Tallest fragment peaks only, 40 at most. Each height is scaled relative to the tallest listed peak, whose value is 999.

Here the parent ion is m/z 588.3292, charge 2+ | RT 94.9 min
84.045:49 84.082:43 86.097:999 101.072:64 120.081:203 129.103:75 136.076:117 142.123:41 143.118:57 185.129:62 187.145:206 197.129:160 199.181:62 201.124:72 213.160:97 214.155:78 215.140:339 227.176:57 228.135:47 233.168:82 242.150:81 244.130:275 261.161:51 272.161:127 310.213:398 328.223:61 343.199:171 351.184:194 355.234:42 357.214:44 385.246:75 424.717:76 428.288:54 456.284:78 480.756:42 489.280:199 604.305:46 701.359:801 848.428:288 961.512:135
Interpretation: LTIFPDGGISR (prob. 0.99)
Elemental formula: C53H86N14O16 | Monoisotopic mass: 1174.6346 Da | Intensity explained: 70% | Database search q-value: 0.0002 | Protein match: Allantoate amidinohydrolase (NEMVEDRAFT_v1g235970, A7SUH3) | Protein positions: 370-380 | Precursor neutral mass: 1174.644 Da | Order taken from the database: L1-T2, G7-R11
Ion assignments: 86.097 is immonium L/I, 120.081 is immonium F, 187.145 is a2, 197.129 is b2-H2O, 201.124 is IS internal, 215.140 is b2, 228.135 is GGI internal, 261.161 is IF internal, 310.213 is b3-H2O, 328.223 is b3, 351.184 is y7^2, 424.717 is y8^2, 489.280 is y5, 604.305 is y6, 701.359 is y7, 848.428 is y8, 961.512 is y9

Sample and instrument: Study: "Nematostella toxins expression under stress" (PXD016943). Sample origin: Nematostella vectensis. Sample details: material: whole polyps (3 females pooled); strain: North Carolina population; treatment: control (20 °C, normal conditions). Proteins were digested with trypsin. MS2 spectra: HCD, acquired on Q Exactive.